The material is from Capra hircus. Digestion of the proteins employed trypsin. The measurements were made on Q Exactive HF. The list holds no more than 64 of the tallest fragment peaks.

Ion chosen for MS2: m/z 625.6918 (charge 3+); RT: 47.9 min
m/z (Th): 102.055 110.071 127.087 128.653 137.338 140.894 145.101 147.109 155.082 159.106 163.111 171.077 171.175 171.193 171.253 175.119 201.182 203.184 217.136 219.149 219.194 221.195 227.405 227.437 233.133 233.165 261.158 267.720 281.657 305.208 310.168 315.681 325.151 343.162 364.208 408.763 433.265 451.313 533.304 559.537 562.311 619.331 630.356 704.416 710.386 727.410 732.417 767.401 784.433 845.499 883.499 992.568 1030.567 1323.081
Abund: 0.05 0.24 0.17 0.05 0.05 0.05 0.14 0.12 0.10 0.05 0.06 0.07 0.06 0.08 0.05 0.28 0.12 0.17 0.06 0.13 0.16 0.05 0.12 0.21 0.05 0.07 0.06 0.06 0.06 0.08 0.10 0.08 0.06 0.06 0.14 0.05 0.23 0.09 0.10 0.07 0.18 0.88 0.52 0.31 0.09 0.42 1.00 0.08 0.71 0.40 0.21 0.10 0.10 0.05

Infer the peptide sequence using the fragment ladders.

The neutral mass of the precursor (m/z 625.6918, 3+) is 1874.054 Da.

y series, C-terminal end first, starting from the mass of water plus a proton (19.018):
y1 175.119: +156.101 = R
y? 533.304: +358.185 = a gap that this step does not resolve
y? 630.356: +97.052 = P
y? 727.410: +97.054 = P
y? 784.433: +57.023 = G
y? 883.499: +99.066 = V
y? 1030.567: +147.068 = F
Delta mass, final y ion to intact peptide (MH+): 844.49 = a gap that this step does not resolve

From a start of one proton (1.007), the b ions read from the N-terminal end:
b1 433.265: +432.258 = Q with the terminal +304.21
b2 562.311: +129.046 = E
b3 619.331: +57.020 = G
b4 732.417: +113.086 = L/I
b5 845.499: +113.082 = L/I
b6 992.568: +147.069 = F

So far the sequence reads (itraq8)-QEGLLFVGPP[358.185]R, with masses in place of the unread parts. Leu and Ile weigh the same, so both are written L.

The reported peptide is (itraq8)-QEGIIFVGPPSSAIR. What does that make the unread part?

SSAI weighs 358.185, for the gap of 358.185.
Total: 1874.057 Da calculated, 1874.054 Da from the precursor.

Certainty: high
Peak labels:
immonium E	102.055
internal GP-CO	127.087
internal GP	155.082
y1	175.119
internal IF-CO	233.165
internal IF	261.158
y6^2	315.681
internal PSSA	343.162
y7^2	364.208
b1	433.265
y5	533.304
b2	562.311
b3	619.331
y6	630.356
y7-NH3	710.386
y7	727.410
b4	732.417
y8-NH3	767.401
y8	784.433
b5	845.499
y9	883.499
b6	992.568
y10	1030.567